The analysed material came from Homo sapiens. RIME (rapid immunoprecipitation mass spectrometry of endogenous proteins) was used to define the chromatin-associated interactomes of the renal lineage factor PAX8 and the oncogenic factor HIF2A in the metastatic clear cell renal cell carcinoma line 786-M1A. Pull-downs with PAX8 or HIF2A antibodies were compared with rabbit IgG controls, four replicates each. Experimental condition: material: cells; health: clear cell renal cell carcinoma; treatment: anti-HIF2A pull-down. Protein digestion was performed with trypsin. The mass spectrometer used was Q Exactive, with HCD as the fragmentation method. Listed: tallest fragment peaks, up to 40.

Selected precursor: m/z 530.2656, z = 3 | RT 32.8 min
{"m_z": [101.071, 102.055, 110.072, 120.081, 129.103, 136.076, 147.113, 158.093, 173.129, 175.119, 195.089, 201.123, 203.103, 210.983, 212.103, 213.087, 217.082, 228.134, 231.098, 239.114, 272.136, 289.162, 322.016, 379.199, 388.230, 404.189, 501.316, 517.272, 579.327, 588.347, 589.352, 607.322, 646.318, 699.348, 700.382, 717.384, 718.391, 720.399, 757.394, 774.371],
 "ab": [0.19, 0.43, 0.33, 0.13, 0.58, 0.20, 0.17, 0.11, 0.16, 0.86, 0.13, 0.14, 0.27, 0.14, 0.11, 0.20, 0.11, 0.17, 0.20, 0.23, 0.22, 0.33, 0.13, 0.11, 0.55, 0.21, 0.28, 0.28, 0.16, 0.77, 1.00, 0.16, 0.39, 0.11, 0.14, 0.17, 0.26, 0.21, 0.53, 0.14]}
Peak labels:
101.071 immonium Q
102.055 immonium E
158.093 y1-NH3
175.119 y1
217.082 b2
272.136 y2-H2O
404.189 y3
517.272 y4
646.318 y5
774.371 y6
Peptide matches:
- TN[+0.9840]EKVELQELNDR (98%)
PTMs: deamidation on N2
Molecular formula: C65H109N19O27
Explained intensity: 27%
Bonds covered: 6 of 12
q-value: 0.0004
Order not fixed by the main ion series: T1-N2, E3-L7, N11-D12